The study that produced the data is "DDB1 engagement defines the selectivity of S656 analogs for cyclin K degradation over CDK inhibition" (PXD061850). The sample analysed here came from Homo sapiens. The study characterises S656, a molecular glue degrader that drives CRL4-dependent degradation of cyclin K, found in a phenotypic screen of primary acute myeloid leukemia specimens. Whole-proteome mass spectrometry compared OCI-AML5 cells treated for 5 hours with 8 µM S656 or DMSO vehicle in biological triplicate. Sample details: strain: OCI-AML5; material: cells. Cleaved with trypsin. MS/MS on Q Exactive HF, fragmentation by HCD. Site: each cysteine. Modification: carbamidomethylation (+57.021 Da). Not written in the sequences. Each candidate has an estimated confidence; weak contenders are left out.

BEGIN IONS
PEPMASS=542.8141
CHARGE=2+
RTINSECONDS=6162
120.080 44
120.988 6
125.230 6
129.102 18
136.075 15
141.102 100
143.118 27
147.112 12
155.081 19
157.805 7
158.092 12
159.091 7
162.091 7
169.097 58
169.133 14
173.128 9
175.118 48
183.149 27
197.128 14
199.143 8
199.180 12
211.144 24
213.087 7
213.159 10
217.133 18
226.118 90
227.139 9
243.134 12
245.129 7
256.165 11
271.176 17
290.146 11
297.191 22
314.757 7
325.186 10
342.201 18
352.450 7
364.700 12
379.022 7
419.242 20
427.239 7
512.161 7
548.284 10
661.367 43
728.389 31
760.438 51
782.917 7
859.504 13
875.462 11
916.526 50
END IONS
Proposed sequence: [Delta:H(2)C(2)]-AAGVVLEMIR
Certainty: good, 85%
Mods: an acetaldehyde adduct on the N-terminus
Precursor error: +2.4 ppm
Matched intensity: 59%
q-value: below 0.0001
Source protein: RuvB-like 2 (RUVBL2, Q9Y230)
Position in protein: 55-64
Residues the ladder does not order: A1-A2, M8-I9
Peaks accounted for:
a2	141.102
y1-NH3	158.092
b2	169.097
y1	175.118
int VV	199.143
int VL	213.159
b3	226.118
int LE	243.134
int GVV	256.165
y2-NH3	271.176
a4	297.191
b4	325.186
int VLE	342.201
y3	419.242
y4	548.284
y5	661.367
y6	760.438
y7	859.504
y8	916.526